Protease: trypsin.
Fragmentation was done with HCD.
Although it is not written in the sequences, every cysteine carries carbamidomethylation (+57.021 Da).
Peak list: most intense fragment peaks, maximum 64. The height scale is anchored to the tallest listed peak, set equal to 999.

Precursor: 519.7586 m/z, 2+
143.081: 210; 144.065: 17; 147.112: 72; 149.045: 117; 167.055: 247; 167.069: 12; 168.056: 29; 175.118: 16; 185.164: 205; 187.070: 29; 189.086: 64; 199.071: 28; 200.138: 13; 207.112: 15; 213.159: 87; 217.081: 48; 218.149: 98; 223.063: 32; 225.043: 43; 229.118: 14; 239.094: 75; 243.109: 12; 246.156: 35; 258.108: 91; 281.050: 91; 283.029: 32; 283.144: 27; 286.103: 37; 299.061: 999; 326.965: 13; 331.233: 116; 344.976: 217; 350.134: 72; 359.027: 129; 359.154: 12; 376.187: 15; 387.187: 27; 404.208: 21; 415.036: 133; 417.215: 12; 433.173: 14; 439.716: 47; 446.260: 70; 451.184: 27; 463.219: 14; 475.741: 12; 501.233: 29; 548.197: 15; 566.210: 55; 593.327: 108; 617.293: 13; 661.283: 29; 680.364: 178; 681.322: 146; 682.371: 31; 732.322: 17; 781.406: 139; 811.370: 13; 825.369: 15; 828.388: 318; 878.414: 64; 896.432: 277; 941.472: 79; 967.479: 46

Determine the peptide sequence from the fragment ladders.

The precursor, m/z 519.7586 with charge state 2+, has neutral mass 1037.503 Da.

Take water plus a proton (19.018) as the start and read the y series from the C-terminus:
y1 147.112: +128.094 = K
y2 218.149: +71.037 = A
y3 331.233: +113.084 = L/I
y4 446.260: +115.027 = D
y5 593.327: +147.067 = F
y6 680.364: +87.037 = S
y7 781.406: +101.042 = T
y8 896.432: +115.026 = D
How far from the last y ion to MH+? 142.08 = perhaps A + A

b series, N-terminal end first, starting from the mass of a proton (1.007):
b2 143.081: +142.074 = perhaps A + A
b3 258.108: +115.027 = D
b4 359.154: +101.046 = T

What the steps support is <gap 142.074>DTSFDLAK; they leave the rest open. I and L are not distinguished.

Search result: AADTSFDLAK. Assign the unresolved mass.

142.074: AA, 142.074 by calculation
Calculated mass 1037.503 Da; observed 1037.503 Da.

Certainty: firm
What each peak is:
* 143.081 = b2+
* 147.112 = y1+
* 200.138 = y2-H2O+
* 218.149 = y2+
* 258.108 = b3+
* 331.233 = y3+
* 350.134 = int SFD
* 359.154 = b4+
* 376.187 = int FDL
* 439.716 = y8-H2O++
* 446.260 = y4+
* 451.184 = int DTSF
* 463.219 = int SFDL
* 593.327 = y5+
* 680.364 = y6+
* 781.406 = y7+
* 896.432 = y8+